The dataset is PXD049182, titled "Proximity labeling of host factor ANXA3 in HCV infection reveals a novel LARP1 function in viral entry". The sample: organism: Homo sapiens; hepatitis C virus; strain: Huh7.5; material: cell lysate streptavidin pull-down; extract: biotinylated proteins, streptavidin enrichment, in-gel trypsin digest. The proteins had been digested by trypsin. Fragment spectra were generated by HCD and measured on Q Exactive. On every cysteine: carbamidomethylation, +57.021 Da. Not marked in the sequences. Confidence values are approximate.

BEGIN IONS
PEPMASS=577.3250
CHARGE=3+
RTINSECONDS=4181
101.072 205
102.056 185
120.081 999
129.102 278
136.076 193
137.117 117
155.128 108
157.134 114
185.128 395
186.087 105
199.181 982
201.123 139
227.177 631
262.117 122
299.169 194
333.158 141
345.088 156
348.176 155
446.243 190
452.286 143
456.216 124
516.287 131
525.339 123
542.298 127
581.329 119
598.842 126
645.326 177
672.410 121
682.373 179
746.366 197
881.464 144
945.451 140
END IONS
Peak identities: [(101.07, "imm(Q)"), (102.06, "imm(E)"), (120.08, "imm(F)"), (185.13, "y1"), (186.09, "int(AN)"), (199.18, "a2"), (227.18, "b2"), (262.12, "int(NF)"), (299.17, "int(LAN)"), (333.16, "int(ANF)"), (446.24, "int(LANF)"), (452.29, "y4-CH4SO"), (516.29, "y4"), (525.34, "b5"), (581.33, "y5-CH4SO"), (645.33, "y5"), (672.41, "b6"), (682.37, "y6-CH4SO"), (746.37, "y6"), (945.45, "y8")]
Best hit: ILLANFLAQTEALM[Oxidation]R[Label:13C(6)15N(4)]
Certainty: high
Calculated mass: 1728.9472 Da
Cleavages seen: 8 of 14
Observed mass: 1728.953 Da
Order not shown by the fragments: L3-N5, A8-Q9, A12-M14